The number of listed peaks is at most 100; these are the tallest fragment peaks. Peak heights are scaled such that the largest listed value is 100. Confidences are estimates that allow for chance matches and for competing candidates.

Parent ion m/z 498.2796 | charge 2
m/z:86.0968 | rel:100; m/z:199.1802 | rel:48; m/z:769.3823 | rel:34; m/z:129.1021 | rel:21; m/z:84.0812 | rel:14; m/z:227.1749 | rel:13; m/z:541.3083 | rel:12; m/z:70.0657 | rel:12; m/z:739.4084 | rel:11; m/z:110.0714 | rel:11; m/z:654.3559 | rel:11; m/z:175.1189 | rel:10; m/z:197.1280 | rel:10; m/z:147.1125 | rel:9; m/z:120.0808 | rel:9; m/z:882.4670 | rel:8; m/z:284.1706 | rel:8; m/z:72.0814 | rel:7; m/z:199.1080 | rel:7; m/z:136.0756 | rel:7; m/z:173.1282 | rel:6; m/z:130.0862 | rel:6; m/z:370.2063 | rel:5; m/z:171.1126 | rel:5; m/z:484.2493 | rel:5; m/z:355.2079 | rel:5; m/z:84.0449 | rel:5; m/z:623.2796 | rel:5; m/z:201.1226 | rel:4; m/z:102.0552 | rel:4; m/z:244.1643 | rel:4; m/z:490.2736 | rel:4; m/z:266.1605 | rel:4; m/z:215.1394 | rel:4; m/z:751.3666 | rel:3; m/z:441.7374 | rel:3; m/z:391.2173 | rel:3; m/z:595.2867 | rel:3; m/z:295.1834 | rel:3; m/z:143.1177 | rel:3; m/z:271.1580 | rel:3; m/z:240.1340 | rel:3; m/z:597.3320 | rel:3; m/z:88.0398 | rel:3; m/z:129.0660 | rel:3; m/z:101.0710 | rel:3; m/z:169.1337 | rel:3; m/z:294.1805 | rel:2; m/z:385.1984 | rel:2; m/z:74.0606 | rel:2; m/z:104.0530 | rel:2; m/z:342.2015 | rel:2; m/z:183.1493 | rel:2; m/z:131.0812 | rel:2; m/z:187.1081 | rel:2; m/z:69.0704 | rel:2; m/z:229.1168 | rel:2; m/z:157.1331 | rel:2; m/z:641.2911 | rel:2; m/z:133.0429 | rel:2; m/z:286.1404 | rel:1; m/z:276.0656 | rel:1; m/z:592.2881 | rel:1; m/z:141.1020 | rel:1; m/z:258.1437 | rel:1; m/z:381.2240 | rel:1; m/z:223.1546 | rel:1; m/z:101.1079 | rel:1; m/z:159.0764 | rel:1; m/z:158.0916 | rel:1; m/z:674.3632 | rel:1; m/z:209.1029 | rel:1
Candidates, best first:
  ILDGIEAHK - confident
PTMs: none
Molecular formula: C44H74N12O14
Calculated monoisotopic mass: 994.5447 Da
Precursor mass error: -0.1 ppm
Matched intensity: 67%
Backbone bonds with an ion: 8 of 8
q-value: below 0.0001
Measured neutral mass: 994.545 Da
Residues the ladder does not order: none
Peak annotations: 84.0449: imm E-H2O, 84.0812: imm K-NH3, 86.0968: imm L/I, 88.0398: imm D, 101.1079: imm K, 102.0552: imm E, 110.0714: imm H, 129.1021: y1-H2O, 130.0862: y1-NH3, 143.1177: int GI-CO, 147.1125: y1, 171.1126: int GI, 199.1802: a2, 201.1226: int LD-CO, 209.1029: int AH, 227.1749: b2, 229.1168: int LD, 266.1605: y2-H2O, 284.1706: y2, 286.1404: int LDG, 342.2015: b3, 355.2079: y3, 385.1984: y7++, 441.7374: y8++, 484.2493: y4, 597.3320: y5, 654.3559: y6, 751.3666: y7-H2O, 769.3823: y7, 882.4670: y8

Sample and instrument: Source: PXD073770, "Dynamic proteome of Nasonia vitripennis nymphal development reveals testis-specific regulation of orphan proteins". Taxonomy: Nasonia vitripennis. The protease here was trypsin. The experiment used Q Exactive HF as its mass spectrometer.